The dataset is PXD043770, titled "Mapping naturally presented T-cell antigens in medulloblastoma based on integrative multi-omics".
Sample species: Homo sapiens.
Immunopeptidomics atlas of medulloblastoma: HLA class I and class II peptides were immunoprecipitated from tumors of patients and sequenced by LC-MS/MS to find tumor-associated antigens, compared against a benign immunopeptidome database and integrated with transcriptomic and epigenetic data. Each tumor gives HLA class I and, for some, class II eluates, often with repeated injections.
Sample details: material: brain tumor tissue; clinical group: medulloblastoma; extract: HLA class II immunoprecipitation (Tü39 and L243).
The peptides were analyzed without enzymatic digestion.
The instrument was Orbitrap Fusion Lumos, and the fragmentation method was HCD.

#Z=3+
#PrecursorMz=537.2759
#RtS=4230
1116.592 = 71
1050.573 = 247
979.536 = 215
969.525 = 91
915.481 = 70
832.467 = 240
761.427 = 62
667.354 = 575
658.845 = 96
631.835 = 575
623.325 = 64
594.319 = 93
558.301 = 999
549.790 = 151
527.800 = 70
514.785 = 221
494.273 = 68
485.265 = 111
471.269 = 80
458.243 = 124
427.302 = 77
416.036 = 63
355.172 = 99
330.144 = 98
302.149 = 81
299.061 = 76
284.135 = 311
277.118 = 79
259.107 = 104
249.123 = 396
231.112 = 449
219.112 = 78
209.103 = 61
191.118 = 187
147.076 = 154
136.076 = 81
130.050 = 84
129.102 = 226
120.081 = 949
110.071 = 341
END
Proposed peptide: EFAFSLYRQLAHQ
Certainty: almost certain
Formula: C75H108N20O20 | Mass error: +0.6 ppm | Intensity explained: 72% | Bond coverage: 8 of 12 | Source protein: Alpha-1-antitrypsin (SERPINA1, P01009) | Measured neutral mass: 1608.806 Da | Order taken from the database: E1-F2, Y7-L10
Ion assignments: y1 (147.076); y2 (284.135); y3 (355.172); y7 (915.481); y7++ (458.243); y8++ (514.785); y9++ (558.301); y10++ (631.835); y11++ (667.354); b2 (277.118); y1-NH3 (130.050); y9-NH3++ (549.790); y10-NH3++ (623.325); y11-NH3++ (658.845); b2-H2O (259.107); b3-H2O (330.144); a2 (249.123); internal-FA-CO (191.118); internal-AH (209.103); internal-FA (219.112); immonium H (110.071); immonium F (120.081); immonium Y (136.076)